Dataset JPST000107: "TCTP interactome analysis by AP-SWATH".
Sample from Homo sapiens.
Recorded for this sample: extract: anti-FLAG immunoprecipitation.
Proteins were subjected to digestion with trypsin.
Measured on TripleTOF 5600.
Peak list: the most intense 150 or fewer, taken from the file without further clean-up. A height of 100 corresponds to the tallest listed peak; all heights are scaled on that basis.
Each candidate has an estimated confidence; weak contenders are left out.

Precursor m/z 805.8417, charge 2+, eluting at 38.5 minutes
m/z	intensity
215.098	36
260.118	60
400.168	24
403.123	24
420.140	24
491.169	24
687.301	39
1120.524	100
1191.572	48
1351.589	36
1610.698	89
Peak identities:
420.14 b3
491.17 b4
1120.52 y9
1351.59 y11
Peptide: C(+57.02)VC(+57.02)APDC(+57.02)SNITWK, probability 90%
Calculated monoisotopic mass: 1609.6687 Da; Explained intensity: 36%; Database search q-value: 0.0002; Protein: Follistatin (FST, P19883); Position in protein: 116-128; Organism: Homo sapiens; Order not fixed by the main ion series: C1-V2, P5-K13